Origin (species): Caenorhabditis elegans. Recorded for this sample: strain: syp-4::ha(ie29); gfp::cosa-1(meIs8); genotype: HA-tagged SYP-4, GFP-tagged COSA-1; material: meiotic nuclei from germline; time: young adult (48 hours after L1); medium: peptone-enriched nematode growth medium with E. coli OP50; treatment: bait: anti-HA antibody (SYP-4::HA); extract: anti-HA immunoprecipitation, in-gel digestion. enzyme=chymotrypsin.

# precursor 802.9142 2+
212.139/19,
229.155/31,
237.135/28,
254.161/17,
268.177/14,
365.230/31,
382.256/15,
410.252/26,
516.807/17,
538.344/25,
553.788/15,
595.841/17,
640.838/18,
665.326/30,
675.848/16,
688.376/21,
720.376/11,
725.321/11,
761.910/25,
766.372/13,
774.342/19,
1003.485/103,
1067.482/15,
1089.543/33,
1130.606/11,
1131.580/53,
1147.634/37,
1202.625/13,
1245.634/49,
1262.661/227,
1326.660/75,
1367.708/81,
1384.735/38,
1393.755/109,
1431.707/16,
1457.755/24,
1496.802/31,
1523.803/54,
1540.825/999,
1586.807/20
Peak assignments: b12-CH4SO at 1262.661, y9-CH4SO at 1003.485, b12 at 1326.660, y10-CH4SO at 1131.580, y12-CH4SO at 1384.735, b11-CH4SO at 1147.634, y5 at 665.326, b4 at 410.252, b5 at 538.344, y12-NH3 at 1431.707, a4 at 382.256, y9 at 1067.482, y6 at 766.372, b13²⁺ at 720.376
Sequence: GVPRKPGM(ox)TRDDLF
P(correct): 90%
Modifications: oxidation on M8 | Molecular formula: C69H113N21O21S | Theoretical neutral mass: 1603.8141 Da | Cleavages seen: 6 of 13 | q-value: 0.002 | Protein match: Malate dehydrogenase, mitochondrial (mdh-2, O02640) | Location: 105-118 | Organism: Caenorhabditis elegans | Specificity: one end was not made by the enzyme | Stretches of unproven order: G1-R4, P6-M8, R10-D12